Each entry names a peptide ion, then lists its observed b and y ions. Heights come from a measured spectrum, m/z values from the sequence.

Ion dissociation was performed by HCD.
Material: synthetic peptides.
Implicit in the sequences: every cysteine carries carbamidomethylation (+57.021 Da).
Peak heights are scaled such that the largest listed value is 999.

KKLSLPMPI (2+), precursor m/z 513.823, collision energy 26
229.155 [999] = y2; 257.197 [10] = b2; 334.229 [30] = b6²⁺
360.195 [20] = y3; 370.281 [20] = b3; 399.749 [50] = b7²⁺
448.275 [80] = b8²⁺; 457.248 [50] = y4; 457.313 [10] = b4
570.397 [90] = b5; 667.450 [30] = b6; 798.491 [539] = b7
898.543 [10] = y8

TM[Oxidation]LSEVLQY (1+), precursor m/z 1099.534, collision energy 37
182.081 [20] = y1; 249.090 [999] = b2; 310.140 [20] = y2
362.174 [350] = b3; 449.206 [110] = b4; 578.249 [60] = b5
677.317 [30] = b6

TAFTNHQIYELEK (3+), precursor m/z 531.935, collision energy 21
173.092 [270] = b2; 320.160 [20] = b3; 530.277 [10] = y8²⁺
587.299 [40] = y9²⁺; 637.822 [150] = y10²⁺; 681.345 [20] = y5
711.357 [999] = y11²⁺; 746.875 [90] = y12²⁺

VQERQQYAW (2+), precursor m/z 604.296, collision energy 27
205.097 [699] = y1; 228.134 [150] = b2; 276.134 [470] = y2
357.177 [20] = b3; 385.201 [180] = b6²⁺; 439.198 [40] = y3
466.733 [260] = b7²⁺; 502.251 [120] = b8²⁺; 513.278 [60] = b4
554.762 [30] = y8²⁺; 641.337 [70] = b5; 769.395 [460] = b6
851.416 [60] = y6; 932.458 [579] = b7; 980.458 [280] = y7
1003.496 [999] = b8; 1108.517 [40] = y8

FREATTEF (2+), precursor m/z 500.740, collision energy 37
166.086 [999] = y1; 304.177 [60] = b2; 433.219 [50] = b3
504.257 [120] = b4; 605.304 [110] = b5; 706.352 [170] = b6
835.394 [310] = b7

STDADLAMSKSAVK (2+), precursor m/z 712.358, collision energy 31
147.113 [340] = y1; 189.087 [340] = b2; 246.181 [150] = y2
304.114 [470] = b3; 317.218 [70] = y3; 375.151 [180] = b4
404.250 [220] = y4; 411.231 [20] = y8²⁺; 467.773 [70] = y9²⁺
490.178 [440] = b5; 525.287 [80] = y10²⁺; 532.345 [120] = y5
560.805 [220] = y11²⁺; 603.262 [130] = b6; 618.319 [330] = y12²⁺
619.377 [370] = y6; 668.842 [130] = y13²⁺; 674.299 [150] = b7
750.418 [589] = y7; 805.340 [50] = b8; 821.455 [999] = y8
892.372 [10] = b9; 934.539 [440] = y9; 1049.566 [440] = y10
1107.499 [20] = b11; 1120.603 [170] = y11; 1178.536 [80] = b12
1235.630 [230] = y12; 1277.604 [90] = b13

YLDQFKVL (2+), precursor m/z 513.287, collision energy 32
132.102 [605] = y1; 231.170 [237] = y2; 277.155 [618] = b2
359.265 [565] = y3; 392.182 [250] = b3; 506.334 [355] = y4
520.240 [237] = b4; 634.392 [210] = y5; 667.309 [197] = b5
749.419 [999] = y6; 795.404 [66] = b6; 862.503 [342] = y7
894.472 [263] = b7

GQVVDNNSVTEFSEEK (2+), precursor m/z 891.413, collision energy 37
147.113 [50] = y1; 186.087 [999] = b2; 276.155 [120] = y2
285.156 [310] = b3; 384.224 [20] = b4; 405.198 [20] = y3
492.230 [160] = y4; 639.298 [210] = y5; 768.341 [60] = y6
869.389 [180] = y7; 968.457 [30] = y8; 1055.489 [60] = y9
1283.575 [20] = y11; 1398.602 [20] = y12; 1497.670 [20] = y13